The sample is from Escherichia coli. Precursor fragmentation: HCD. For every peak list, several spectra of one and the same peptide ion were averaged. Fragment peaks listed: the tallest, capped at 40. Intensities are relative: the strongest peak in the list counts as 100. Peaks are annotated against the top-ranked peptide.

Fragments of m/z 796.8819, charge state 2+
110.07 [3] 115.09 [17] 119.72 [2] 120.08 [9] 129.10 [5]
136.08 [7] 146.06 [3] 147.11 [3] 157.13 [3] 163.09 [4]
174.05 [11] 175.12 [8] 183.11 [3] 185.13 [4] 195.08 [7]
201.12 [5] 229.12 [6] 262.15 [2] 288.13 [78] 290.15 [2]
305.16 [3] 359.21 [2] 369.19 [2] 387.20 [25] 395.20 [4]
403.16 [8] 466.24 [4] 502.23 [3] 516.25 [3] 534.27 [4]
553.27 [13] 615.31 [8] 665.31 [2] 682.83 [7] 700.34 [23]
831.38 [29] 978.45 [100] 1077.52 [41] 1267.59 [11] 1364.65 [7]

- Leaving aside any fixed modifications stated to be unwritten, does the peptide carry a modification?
  Yes. Mods: oxidation to kynurenine on W4.

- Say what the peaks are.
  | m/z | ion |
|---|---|
| 120.08 | imm F |
| 136.08 | imm Y |
| 175.12 | y_1 |
| 201.12 | a_2 |
| 229.12 | b_2 |
| 262.15 | W(+3.99)V-CO internal |
| 288.13 | PW(+3.99) internal |
| 290.15 | W(+3.99)V internal |
| 387.20 | PW(+3.99)V internal |
| 395.20 | y_3 |
| 403.16 | DPW(+3.99) internal |
| 466.24 | y_4 |
| 502.23 | DPW(+3.99)V internal |
| 516.25 | b_4 |
| 534.27 | PW(+3.99)VF internal |
| 553.27 | y_5 |
| 615.31 | b_5 |
| 665.31 | PW(+3.99)VFM internal |
| 682.83 | y_11++ |
| 700.34 | y_6 |
| 831.38 | y_7 |
| 978.45 | y_8 |
| 1077.52 | y_9 |
| 1267.59 | y_10 |
| 1364.65 | y_11 |

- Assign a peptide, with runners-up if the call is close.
  LDPW(+3.99)VFMFSAGYR (very high)

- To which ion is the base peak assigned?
  m/z 978.45 is y_8: the last 8 residues (FMFSAGYR), charge 1+.